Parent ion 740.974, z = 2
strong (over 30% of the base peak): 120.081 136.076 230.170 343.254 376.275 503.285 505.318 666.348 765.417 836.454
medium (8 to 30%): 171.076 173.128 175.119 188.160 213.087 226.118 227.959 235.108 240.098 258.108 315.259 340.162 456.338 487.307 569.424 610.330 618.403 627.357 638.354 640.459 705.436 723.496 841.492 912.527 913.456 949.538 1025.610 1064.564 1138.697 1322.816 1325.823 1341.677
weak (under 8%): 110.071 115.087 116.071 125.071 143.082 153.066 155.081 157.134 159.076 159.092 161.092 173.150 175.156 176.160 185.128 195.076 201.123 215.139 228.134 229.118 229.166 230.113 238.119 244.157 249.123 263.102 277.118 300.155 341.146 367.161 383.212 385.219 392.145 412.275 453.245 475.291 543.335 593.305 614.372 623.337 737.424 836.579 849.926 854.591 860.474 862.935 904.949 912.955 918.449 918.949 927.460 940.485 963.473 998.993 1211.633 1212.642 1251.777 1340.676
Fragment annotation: 175.119 y1 +R; 627.357 y5; 841.492 y7 +TL; 912.527 y8 +A; 1025.610 y9 +I; 1138.697 y10 +L; 343.254 b1 +(tmt)-I; 456.338 b2 +L; 569.424 b3 +I; 640.459 b4 +A; 854.591 b6 +TL; 385.219 y3-NH3; 610.330 y5-NH3; 723.496 b5-H2O; 836.579 b6-H2O; 315.259 a1; 340.162 int PQN; 453.245 int LPQN; 230.170 cleaved tag
Interpretation: (tmt)-ILIATLPQNLR (very strong, 99%)
Monoisotopic mass: 1479.9340 Da
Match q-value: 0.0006
Protein: Interleukin enhancer-binding factor 2 homolog (CG5641, Q9VG73)
Order not fixed by the main ion series: T5-L6, P7-L10

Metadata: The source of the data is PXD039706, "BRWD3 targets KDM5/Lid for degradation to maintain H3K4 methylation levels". The material is from Drosophila melanogaster. Sample conditions: material: embryos; time: 18-24 h after egg laying; extract: anti-HA immunoprecipitation; mixed conditions: BRWD3-HA IP and Oregon-R control IP, 3 replicates each. For digestion, trypsin was used. The instrument was Orbitrap Fusion, and the fragmentation method was HCD.